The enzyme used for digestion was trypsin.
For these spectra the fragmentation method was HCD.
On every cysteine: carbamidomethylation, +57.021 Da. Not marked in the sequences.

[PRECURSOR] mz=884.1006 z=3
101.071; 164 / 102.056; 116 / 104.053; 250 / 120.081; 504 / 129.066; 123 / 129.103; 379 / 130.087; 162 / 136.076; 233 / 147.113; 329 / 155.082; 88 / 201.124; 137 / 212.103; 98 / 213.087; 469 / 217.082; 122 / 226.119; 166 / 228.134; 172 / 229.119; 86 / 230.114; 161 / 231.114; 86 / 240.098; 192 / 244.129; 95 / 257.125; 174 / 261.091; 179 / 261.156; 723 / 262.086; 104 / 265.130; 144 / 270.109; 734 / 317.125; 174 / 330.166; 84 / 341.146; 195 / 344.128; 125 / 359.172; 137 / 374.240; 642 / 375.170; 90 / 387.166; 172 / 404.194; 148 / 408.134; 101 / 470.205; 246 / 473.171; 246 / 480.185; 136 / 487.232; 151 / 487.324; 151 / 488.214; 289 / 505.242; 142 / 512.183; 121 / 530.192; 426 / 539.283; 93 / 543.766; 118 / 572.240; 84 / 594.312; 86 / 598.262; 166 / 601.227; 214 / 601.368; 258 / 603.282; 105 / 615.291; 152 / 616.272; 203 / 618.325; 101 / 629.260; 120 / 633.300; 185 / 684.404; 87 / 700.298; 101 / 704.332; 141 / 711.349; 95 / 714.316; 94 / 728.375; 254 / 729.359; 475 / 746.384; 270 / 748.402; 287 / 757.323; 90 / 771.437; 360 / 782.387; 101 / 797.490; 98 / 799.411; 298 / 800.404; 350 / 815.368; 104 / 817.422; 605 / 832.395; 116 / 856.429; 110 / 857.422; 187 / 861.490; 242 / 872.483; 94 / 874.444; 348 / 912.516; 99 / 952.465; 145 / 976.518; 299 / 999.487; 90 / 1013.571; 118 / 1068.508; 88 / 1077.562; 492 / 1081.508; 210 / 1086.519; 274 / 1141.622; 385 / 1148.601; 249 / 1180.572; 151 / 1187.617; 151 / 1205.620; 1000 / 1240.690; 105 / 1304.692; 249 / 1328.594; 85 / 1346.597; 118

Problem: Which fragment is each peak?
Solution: 147.11 = y1 +K, 261.16 = y2 +N, 374.24 = y3 +L, 487.32 = y4 +I, 601.37 = y5 +N, 748.40 = y6 +M[Oxidation], 861.49 = y7 +L, 976.52 = y8 +D, 1077.56 = y9 +T, 539.28 = y9^2, 1148.60 = y10 +A, 1205.62 = y11 +G, 1304.69 = y12 +V, 257.13 = b2 +QQ, 404.19 = b3 +F, 505.24 = b4 +T, 633.30 = b5 +Q, 746.38 = b6 +L, 817.42 = b7 +A, 874.44 = b8 +G, 1086.52 = b10 +PD, 1346.60 = b12 +ME, 129.10 = y1-H2O, 130.09 = y1-NH3, 244.13 = y2-NH3, 684.40 = y6-CH4SO, 797.49 = y7-CH4SO, 912.52 = y8-CH4SO, 1013.57 = y9-CH4SO, 1141.62 = y11-CH4SO, 1187.62 = y11-H2O, 594.31 = y11-H2O^2, 1240.69 = y12-CH4SO, 240.10 = b2-NH3, 387.17 = b3-NH3, 487.23 = b4-H2O, 488.21 = b4-NH3, 615.29 = b5-H2O, 616.27 = b5-NH3, 728.38 = b6-H2O, 729.36 = b6-NH3, 799.41 = b7-H2O, 856.43 = b8-H2O, 857.42 = b8-NH3, 1068.51 = b10-H2O, 1328.59 = b12-H2O, 101.07 = a1, 129.07 = int. AG, 155.08 = int. GP, 201.12 = int. EV-CO, 212.10 = int. TQ-H2O, 213.09 = int. PD, 217.08 = int. TD, 226.12 = int. AGP, 228.13 = int. NI, 229.12 = int. EV, 230.11 = int. TQ, 261.09 = int. ME, 262.09 = int. M[Oxidation]N, 270.11 = int. GPD, 330.17 = int. TDL, 341.15 = int. AGPD, 344.13 = int. PDM, 375.17 = int. LM[Oxidation]N, 473.17 = int. PDME, 572.24 = int. PDMEV, 629.26 = int. PDMEVG, 102.06 = E immonium, 104.05 = M immonium, 120.08 = F immonium

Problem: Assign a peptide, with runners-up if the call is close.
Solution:
1. QQFTQLAGPDMEVGATDLM[Oxidation]NILNK | high

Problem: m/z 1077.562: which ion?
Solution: m/z 1077.562 = y9; the last 9 residues (TDLMNILNK), charge 1+.

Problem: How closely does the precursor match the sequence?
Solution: Calc. m/z 884.0999, error +0.8 ppm.